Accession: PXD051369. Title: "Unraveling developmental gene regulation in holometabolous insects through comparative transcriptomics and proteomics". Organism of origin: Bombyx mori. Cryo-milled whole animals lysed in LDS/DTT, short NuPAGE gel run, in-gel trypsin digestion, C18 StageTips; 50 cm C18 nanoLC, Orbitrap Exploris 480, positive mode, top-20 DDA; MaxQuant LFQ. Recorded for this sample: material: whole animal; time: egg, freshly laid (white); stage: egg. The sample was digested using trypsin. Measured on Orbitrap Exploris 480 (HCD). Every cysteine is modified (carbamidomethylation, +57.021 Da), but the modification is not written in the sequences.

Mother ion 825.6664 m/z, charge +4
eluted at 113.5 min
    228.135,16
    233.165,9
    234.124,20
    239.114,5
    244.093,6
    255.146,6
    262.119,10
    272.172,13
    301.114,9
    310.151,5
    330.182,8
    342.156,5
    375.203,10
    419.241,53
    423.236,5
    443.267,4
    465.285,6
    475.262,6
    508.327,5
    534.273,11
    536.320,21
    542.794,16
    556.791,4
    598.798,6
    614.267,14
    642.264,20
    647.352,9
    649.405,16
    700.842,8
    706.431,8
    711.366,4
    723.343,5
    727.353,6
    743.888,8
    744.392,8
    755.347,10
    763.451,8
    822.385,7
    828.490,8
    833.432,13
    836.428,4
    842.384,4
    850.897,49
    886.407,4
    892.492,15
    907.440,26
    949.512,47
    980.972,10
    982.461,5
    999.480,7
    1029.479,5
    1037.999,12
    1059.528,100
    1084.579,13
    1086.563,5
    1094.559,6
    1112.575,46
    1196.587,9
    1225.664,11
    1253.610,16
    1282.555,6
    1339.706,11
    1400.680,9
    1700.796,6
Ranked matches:
* LITHALGGEGYLNFIGNEFGHPEWLDFPR, firm, 99%
Calculated mass: 3298.6200 Da
Bond coverage: 22 of 28
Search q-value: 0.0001
From protein: 1,4-alpha-glucan branching enzyme (A0A8R2GAR6)
Protein positions: 510-538
Species: Bombyx mori
Neutral mass: 3298.636 Da
Order not shown by the fragments: L1-H4, N17-E18, P22-E23, P28-R29
Assignments: y2 +PR = 272.172; y3 +F = 419.241; y4 +D = 534.273; y5 +L = 647.352; y6 +W = 833.432; y8 +PE = 1059.528; y9 +H = 1196.587; y9^2 = 598.798; y10 +G = 1253.610; y11 +F = 1400.680; y11^2 = 700.842; y13^2 +NE = 822.385; y14 +G = 1700.796; y14^2 = 850.897; y15^2 +I = 907.440; y16^2 +F = 980.972; y17^2 +N = 1037.999; b4 = 465.285; b5 +A = 536.320; b6 +L = 649.405; b7 +G = 706.431; b8 +G = 763.451; b9 +E = 892.492; b10 +G = 949.512; b10^2 = 475.262; b11 +Y = 1112.575; b11^2 = 556.791; b12 +L = 1225.664; b13 +N = 1339.706; b14^2 +F = 743.888; y2-NH3 = 255.146; y14-NH3^2 = 842.384; y17-NH3^2 = 1029.479; b11-H2O = 1094.559; a5 = 508.327; a11 = 1084.579; internal-LN = 228.135; internal-NF-CO = 234.124; internal-TH = 239.114; internal-NE = 244.093; internal-NF = 262.119; internal-GNE = 301.114; internal-THA = 310.151; internal-FGH = 342.156; internal-LNF = 375.203; internal-ITHA = 423.236; b14^2 isotope = 744.392